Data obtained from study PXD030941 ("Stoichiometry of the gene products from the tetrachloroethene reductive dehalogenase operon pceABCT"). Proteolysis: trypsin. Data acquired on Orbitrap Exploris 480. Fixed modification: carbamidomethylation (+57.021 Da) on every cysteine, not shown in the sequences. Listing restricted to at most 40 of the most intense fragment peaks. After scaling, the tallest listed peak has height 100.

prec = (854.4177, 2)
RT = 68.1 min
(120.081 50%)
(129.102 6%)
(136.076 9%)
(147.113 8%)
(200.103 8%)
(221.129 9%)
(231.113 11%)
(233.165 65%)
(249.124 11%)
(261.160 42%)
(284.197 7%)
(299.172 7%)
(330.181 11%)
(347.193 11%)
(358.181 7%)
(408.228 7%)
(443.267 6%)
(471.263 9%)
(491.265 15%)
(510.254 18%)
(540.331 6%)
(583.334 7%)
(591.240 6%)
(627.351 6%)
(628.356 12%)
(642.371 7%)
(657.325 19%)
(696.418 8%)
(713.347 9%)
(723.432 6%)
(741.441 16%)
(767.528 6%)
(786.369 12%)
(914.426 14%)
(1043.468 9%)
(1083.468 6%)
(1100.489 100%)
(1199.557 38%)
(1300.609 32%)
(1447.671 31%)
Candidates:
1. FIFTVGEQEFYAEK | 0.99
Mods: none; Calculated mass: 1706.8192 Da; Precursor mass error: +1.0 ppm; Share of listed intensity explained: 78%; Neutral mass: 1706.821 Da
Peak labels:
147.113,y1
347.193,y3
510.254,y4
657.325,y5
786.369,y6
914.426,y7
1043.468,y8
1100.489,y9
1199.557,y10
1300.609,y11
1447.671,y12
261.160,b2
408.228,b3
129.102,y1-H2O
1083.468,y9-NH3
491.265,b4-H2O
233.165,a2
221.129,int. FT-CO
231.113,int. FT-H2O
249.124,int. FT
120.081,Imm-F
136.076,Imm-Y